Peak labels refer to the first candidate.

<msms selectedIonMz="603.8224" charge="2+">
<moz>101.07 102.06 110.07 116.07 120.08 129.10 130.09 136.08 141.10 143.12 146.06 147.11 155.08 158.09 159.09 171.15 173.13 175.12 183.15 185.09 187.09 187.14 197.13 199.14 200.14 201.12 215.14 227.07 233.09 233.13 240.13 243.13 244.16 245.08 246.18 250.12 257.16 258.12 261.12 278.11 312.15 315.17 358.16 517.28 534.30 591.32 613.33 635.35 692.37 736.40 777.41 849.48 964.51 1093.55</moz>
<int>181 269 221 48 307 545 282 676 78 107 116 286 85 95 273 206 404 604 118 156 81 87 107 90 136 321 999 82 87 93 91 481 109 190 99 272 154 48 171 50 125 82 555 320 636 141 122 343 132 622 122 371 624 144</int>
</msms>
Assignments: 175.12 y1 | 534.30 y4 | 635.35 y5 | 736.40 y6 | 849.48 y7 | 964.51 y8 | 1093.55 y9 | 243.13 b2 | 358.16 b3 | 158.09 y1-NH3 | 257.16 y2-NH3 | 517.28 y4-NH3 | 215.14 a2 | 227.07 internal-ED-H2O | 233.13 internal-PY-CO | 245.08 internal-ED | 261.12 internal-PY | 102.06 imm(E) | 136.08 imm(Y)
Leading candidate: LEDLTTPYVR
Assignment confidence: firm
Modifications: none
Theoretical neutral mass: 1205.6292 Da
Error: +0.9 ppm
Matched intensity: 57%
Bond coverage: 7 of 9
Measured neutral mass: 1205.630 Da

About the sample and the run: The sample was prepared from Rattus norvegicus. Conditions of this sample: method: nanoLC-MS/MS, data-dependent acquisition, label-free. Digestion protease: trypsin.